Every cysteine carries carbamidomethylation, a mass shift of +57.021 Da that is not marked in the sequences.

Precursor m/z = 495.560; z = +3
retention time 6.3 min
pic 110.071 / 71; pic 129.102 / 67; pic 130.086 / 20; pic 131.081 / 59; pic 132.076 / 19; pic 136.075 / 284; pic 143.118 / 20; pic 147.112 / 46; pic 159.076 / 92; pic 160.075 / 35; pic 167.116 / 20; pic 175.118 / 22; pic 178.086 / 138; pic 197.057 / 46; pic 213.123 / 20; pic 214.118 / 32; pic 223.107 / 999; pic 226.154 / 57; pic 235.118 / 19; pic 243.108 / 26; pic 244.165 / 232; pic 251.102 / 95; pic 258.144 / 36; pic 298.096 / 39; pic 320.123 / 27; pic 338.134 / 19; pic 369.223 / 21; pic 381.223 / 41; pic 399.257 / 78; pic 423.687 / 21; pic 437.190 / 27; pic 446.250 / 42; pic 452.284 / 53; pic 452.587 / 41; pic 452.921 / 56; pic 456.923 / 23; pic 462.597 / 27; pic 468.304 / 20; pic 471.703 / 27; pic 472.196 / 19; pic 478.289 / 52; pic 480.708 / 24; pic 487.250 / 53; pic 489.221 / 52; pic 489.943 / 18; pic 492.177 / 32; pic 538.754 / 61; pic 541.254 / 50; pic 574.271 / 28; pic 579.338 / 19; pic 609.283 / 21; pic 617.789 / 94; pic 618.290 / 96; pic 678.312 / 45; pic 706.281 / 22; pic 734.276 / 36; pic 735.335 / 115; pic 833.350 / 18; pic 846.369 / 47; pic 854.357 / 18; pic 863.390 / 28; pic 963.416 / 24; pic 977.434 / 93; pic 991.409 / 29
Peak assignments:
immonium H 110.071
y1-H2O 129.102
y1-NH3 130.086
internal-SA-CO 131.081
immonium Y 136.075
y1 147.112
internal-SA 159.076
internal-VN 214.118
a2 223.107
y2-H2O 226.154
internal-HP 235.118
internal-NQ 243.108
y2 244.165
b2 251.102
internal-SAV 258.144
internal-HC 298.096
b3-H2O 320.123
b3 338.134
y3 381.223
y7-NH3²⁺ 423.687
internal-NQGH 437.190
y8-NH3²⁺ 480.708
y8²⁺ 489.221
internal-GHCH 492.177
y9²⁺ 538.754
y4 541.254
y10²⁺ 574.271
y11²⁺ 617.789
y11²⁺ isotope 618.290
y5 678.312
y6 735.335
y7-NH3 846.369
y7 863.390
y8 977.434
Putative peptide: SYSAVNQGHCHPK
Assignment confidence: 99%
Modified residues: only the fixed ones; Formula: C62H93N21O20S; Calculated mass: 1483.6626 Da; Bonds covered: 11 of 12; Organism: Homo sapiens; Stretches of unproven order: S1-Y2

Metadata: The analysed material came from Homo sapiens. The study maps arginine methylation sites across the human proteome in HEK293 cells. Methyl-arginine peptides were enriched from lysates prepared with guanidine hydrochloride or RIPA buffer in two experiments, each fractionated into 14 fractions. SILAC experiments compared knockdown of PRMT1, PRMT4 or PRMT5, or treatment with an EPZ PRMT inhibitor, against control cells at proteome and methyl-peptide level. Recorded for this sample: strain: HEK293; material: cells; extract: total proteome; method: SILAC labelling; fraction: 03. Acquired with HCD fragmentation.